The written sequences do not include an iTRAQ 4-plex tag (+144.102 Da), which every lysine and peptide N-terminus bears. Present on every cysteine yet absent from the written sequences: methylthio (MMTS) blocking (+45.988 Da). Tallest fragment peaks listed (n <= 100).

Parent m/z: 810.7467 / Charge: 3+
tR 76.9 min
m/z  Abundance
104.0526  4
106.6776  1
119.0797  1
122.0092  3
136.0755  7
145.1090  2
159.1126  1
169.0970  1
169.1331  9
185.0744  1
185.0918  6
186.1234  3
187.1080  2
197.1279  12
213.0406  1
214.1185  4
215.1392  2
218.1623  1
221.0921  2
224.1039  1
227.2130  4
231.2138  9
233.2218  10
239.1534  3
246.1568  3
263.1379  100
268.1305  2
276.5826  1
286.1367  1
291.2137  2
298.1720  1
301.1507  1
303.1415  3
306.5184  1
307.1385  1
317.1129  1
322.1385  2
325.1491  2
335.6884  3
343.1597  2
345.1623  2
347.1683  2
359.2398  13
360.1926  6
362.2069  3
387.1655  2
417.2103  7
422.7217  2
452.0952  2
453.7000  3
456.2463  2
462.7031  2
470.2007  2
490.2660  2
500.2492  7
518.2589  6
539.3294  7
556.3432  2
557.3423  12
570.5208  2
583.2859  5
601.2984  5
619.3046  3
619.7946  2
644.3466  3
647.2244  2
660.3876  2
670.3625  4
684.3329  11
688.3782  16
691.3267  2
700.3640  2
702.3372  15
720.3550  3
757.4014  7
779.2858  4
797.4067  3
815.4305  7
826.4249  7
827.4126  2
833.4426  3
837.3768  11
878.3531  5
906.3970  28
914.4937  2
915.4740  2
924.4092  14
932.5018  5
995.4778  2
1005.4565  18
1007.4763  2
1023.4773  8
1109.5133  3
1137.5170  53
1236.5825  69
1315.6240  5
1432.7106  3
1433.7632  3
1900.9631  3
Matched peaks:
  263.1379 y2
  362.2069 y3
  246.1568 b1
  359.2398 b2
  557.3423 b4
  688.3782 b5
  837.3768 b6
  924.4092 b7
  1023.4773 b8
  1137.5170 b9
  1236.5825 b10
  1432.7106 b12
  539.3294 b4-H2O
  906.3970 b7-H2O
  1315.6240 b11-H2O
  218.1623 a1
  660.3876 a5
  995.4778 a8
  159.1126 SV-CO internal
  169.0970 SV-H2O internal
  169.1331 VP-CO internal
  186.1234 VN-CO internal
  187.1080 SV internal
  197.1279 VP internal
  214.1185 VN internal
  215.1392 TI internal
  221.0921 YG internal
  301.1507 SVN internal
  322.1385 YGT internal
  360.1926 PVY internal
  417.2103 PVYG internal
  518.2589 PVYGT internal
  619.3046 PVYGTT internal
  104.0526 immonium M
  136.0755 immonium Y
  145.1090 tag ion
First choice: TLPTMCSVNVPVYGTTTIVPF (high)
Modifications: only the fixed ones; Precursor mass error: +0.7 ppm; Cleavages seen: 12 of 20; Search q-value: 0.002

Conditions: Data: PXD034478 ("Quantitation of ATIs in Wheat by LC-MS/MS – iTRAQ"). Species listed for the study: Triticum aestivum and Triticum turgidum subsp. durum. Sample conditions: material: wholemeal flour (grain); extract: total extractable protein (50% 1-propanol, Tris-HCl, DTT), tryptic peptides; itraq mix: control cultivar (114, 116) and ATI-silenced line (115, 117). Proteins were subjected to digestion with trypsin. The experiment used Q Exactive HF as its mass spectrometer.